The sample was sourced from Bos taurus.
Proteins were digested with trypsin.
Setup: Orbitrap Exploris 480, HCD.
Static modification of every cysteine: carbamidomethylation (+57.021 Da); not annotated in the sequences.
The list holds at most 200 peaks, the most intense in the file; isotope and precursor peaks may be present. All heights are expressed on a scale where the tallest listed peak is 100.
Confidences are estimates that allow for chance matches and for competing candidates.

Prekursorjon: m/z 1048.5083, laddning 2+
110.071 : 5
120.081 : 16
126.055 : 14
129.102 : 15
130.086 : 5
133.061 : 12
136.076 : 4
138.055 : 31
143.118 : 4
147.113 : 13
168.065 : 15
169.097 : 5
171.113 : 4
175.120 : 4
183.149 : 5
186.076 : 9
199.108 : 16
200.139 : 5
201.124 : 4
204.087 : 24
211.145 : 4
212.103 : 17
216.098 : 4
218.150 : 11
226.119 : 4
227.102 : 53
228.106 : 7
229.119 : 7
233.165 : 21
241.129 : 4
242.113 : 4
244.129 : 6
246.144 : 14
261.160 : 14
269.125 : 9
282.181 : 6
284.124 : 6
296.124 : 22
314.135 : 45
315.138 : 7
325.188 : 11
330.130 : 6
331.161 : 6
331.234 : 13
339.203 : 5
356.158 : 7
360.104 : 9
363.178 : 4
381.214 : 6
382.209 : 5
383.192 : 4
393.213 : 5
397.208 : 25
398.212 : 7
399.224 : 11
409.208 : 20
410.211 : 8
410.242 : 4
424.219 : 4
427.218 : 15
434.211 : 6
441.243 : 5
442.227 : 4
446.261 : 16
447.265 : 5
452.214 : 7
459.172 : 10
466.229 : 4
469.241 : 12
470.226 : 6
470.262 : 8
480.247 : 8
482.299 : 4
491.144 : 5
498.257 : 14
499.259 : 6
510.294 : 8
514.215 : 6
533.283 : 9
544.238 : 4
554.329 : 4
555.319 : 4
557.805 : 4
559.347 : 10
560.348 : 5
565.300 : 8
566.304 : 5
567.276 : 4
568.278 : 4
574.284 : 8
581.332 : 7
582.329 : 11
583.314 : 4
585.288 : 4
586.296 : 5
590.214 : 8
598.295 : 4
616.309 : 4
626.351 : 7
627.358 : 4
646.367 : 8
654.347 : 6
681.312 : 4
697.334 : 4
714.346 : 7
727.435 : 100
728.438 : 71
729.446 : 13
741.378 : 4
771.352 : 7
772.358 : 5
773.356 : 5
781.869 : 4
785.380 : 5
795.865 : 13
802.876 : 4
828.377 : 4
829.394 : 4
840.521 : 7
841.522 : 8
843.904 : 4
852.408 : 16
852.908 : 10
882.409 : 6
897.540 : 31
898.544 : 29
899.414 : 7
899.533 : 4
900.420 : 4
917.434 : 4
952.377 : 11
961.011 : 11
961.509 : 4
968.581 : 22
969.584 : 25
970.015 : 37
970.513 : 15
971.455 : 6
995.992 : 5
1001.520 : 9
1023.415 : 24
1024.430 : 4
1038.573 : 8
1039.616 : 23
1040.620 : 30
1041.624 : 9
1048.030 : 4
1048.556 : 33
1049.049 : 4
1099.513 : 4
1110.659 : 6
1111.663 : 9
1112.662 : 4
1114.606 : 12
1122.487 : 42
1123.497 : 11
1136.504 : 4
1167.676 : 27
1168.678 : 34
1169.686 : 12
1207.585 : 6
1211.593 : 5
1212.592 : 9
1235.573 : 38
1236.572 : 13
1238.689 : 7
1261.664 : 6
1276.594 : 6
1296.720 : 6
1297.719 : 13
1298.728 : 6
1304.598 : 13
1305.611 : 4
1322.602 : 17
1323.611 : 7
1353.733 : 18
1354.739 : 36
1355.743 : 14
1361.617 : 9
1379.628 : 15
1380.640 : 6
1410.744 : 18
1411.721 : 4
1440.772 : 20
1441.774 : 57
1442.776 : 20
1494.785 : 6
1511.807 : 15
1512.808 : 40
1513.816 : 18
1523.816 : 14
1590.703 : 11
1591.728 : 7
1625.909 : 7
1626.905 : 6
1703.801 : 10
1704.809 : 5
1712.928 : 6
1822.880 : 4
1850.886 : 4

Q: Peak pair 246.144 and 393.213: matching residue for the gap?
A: Gap of 147.069 observed, consistent with residue mass 147.068 for phenylalanine (F).

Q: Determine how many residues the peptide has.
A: 19 residues.

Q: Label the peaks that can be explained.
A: y1 (133.061) | y2 (246.144) | y3 (393.213) | b3 (330.130) | b4 (459.172) | b5 (590.214) | b8 (952.377) | b9 (1023.415) | b10 (1122.487) | b11 (1235.573) | b12 (1322.602) | b13 (1379.628) | b15 (1590.703) | b15(2+) (795.865) | b16 (1703.801) | b16(2+) (852.408) | b17 (1850.886) | y2-NH3 (229.119) | b12-H2O (1304.598) | b13-H2O (1361.617) | b13-H2O(2+) (681.312) | b16-NH3(2+) (843.904) | b17-NH3(2+) (917.434) | a17 (1822.880) | H immonium (110.071) | F immonium (120.081) | b16(2+) isotope (852.908) | b10 isotope (1123.497) | b11 isotope (1236.572) | b12-H2O isotope (1305.611) | b12 isotope (1323.611) | b13 isotope (1380.640) | b16 isotope (1704.809)

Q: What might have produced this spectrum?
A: VDDEMPQHAVLSGPNLFIN
Certainty: secure

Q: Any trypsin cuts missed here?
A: None.

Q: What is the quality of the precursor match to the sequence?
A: The deviation from the calculated m/z of 1048.5095 is -1.1 ppm.